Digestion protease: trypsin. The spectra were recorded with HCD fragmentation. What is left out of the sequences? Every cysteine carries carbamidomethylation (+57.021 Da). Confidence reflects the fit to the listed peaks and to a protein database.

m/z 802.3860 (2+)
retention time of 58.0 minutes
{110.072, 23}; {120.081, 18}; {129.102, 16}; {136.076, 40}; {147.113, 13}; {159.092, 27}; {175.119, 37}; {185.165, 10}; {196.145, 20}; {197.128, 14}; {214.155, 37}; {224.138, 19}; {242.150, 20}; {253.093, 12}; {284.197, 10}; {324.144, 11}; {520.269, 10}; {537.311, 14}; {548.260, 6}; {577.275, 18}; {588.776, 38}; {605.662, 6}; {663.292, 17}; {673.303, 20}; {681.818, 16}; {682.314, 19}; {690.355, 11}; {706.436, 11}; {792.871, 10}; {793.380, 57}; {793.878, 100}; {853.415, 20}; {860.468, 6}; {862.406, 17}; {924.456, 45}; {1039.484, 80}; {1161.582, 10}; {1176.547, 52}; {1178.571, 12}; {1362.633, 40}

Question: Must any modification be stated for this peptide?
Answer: No, nothing to report.

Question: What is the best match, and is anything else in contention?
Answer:
1. QIWHDAYLTWDR [0.99]

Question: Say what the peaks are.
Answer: 110.072 = imm H, 136.076 = imm Y, 159.092 = imm W, 175.119 = y1, 214.155 = a2, 224.138 = b2-H2O, 242.150 = b2, 253.093 = internal HD, 324.144 = internal WH, 548.260 = b4-NH3, 577.275 = y4, 588.776 = y9++, 663.292 = b5-NH3, 673.303 = y10-NH3++, 681.818 = y10++, 682.314 = y10++ isotope, 690.355 = y5, 793.380 = parent-H2O++, 793.878 = parent-NH3++, 853.415 = y6, 924.456 = y7, 1039.484 = y8, 1176.547 = y9, 1362.633 = y10

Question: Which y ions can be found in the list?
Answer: y1, y4, y5, y6, y7, y8, y9 and y10.

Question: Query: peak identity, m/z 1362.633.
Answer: m/z: 1362.633 | Ion: y10 | Description: the last 10 residues (WHDAYLTWDR), charge 1+

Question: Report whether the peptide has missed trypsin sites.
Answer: Count: 0.

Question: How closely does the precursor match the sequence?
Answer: The m/z should be 802.3862 in theory, so the error is -0.3 ppm.